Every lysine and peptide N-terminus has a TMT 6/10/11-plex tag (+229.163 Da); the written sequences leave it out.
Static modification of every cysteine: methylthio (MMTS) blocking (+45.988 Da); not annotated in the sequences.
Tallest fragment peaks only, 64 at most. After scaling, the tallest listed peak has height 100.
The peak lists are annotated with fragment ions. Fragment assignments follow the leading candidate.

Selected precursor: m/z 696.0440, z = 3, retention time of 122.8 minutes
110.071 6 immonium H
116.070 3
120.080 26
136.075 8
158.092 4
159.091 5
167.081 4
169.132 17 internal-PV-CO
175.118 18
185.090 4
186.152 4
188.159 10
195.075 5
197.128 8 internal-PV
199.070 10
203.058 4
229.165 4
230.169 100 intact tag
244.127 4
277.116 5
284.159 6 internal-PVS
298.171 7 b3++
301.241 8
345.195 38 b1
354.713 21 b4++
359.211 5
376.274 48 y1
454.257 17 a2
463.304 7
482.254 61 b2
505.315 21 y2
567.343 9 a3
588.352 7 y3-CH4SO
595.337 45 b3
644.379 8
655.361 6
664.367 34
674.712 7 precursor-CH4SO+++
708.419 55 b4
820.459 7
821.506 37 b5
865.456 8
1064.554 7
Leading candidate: DHLLIPVSNSEM[+15.9949]EK
Certainty: 0.99
PTMs: oxidation on M12; Bonds covered: 7 of 13; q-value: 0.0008; Neutral mass: 2085.110 Da; Residues the ladder does not order: P6-M12

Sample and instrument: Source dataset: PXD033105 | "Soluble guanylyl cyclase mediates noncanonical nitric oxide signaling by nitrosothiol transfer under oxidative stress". Species listed for the study: Mus musculus and Rattus norvegicus. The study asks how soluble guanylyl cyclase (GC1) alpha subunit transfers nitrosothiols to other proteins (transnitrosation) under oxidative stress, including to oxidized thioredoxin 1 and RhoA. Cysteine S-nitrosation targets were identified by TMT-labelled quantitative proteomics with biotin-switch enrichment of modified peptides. For digestion, trypsin was used. Measured on Q Exactive HF.